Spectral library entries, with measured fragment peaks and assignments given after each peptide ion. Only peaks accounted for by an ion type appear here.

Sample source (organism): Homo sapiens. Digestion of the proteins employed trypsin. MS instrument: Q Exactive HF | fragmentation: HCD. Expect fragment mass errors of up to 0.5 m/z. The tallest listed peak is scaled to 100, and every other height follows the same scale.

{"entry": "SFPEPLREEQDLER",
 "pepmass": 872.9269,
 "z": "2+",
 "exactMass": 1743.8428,
 "peak_list": {"158.09": [8, "y1-NH3"],"175.11": [78, "y1"],"207.19": [70, "a2"],"235.19": [13, "b2"],"287.16": [8, "y2-NH3"],"304.14": [8, "y2 or a3"],"417.22": [100, "y3"],"443.28": [7, "b4-H2O"],"532.25": [9, "y4"],"537.63": [7, "y8^2"],"642.91": [91, "y10^2"],"660.23": [16, "y5"],"755.90": [31, "y12^2"],"789.39": [16, "y6"],"864.23": [25, "prec-H2O^2"],"900.40": [9, "y7-H2O"],"918.45": [20, "y7"],"928.48": [8, "a8"],"1057.50": [25, "y8-NH3 or a9"],"1085.48": [11, "b9"],"1170.51": [8, "y9-NH3"],"1267.61": [66, "y10-NH3"],"1268.56": [8, "y10-NH3+i"],"1328.60": [91, "b11"],"1329.59": [13, "b11+i"],"1396.65": [10, "y11-NH3"],"1493.76": [12, "y12-NH3"]}}
Posterior probability: 99%